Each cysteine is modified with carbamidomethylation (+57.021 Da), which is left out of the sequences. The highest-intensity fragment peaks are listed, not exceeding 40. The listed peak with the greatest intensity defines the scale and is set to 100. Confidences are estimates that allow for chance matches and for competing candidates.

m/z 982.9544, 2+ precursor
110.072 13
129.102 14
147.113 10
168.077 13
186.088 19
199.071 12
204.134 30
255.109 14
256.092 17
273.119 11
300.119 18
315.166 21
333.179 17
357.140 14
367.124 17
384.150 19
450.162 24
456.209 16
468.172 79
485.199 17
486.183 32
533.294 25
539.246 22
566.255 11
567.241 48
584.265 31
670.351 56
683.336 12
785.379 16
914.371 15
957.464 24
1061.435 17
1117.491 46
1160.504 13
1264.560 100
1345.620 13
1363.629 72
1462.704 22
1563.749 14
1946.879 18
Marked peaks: 147.113 y(1) +K, 204.134 y(2) +G, 333.179 y(3) +E, 533.294 y(5) +SI, 670.351 y(6) +H, 785.379 y(7) +D, 957.464 y(9) +AT, 1117.491 y(10) +C, 1264.560 y(11) +F, 1363.629 y(12) +V, 1462.704 y(13) +V, 1563.749 y(14) +T, 186.088 b(2) +QG, 273.119 b(3) +S, 129.102 y(1)-18, 315.166 y(3)-18, 1345.620 y(12)-18, 168.077 b(2)-18, 255.109 b(3)-18, 256.092 b(3)-17, 384.150 b(4)-18, 485.199 b(5)-18, 486.183 b(5)-17, 584.265 b(6)-18, 683.336 b(7)-18, 110.072 H immonium
Rank 1: QGSETVVFCATDHSIEGK
Confidence: high
Formula: C82H129N23O31S | Monoisotopic mass: 1963.8946 Da | Precursor mass error: -0.2 ppm | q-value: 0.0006 | Order not shown by the fragments: Q1-G2, A10-T11, S14-I15

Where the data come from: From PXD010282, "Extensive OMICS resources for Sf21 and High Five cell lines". Species in the dataset: Spodoptera frugiperda and Trichoplusia ni. Sample conditions: strain: Sf21; material: cells; extract: tryptic peptides, high pH reversed-phase prefractionated; method: MaxQuant Andromeda peak list, HCD FTMS. Protease: trypsin. Fragments with a clear isotope pattern were recalculated as singly charged ions.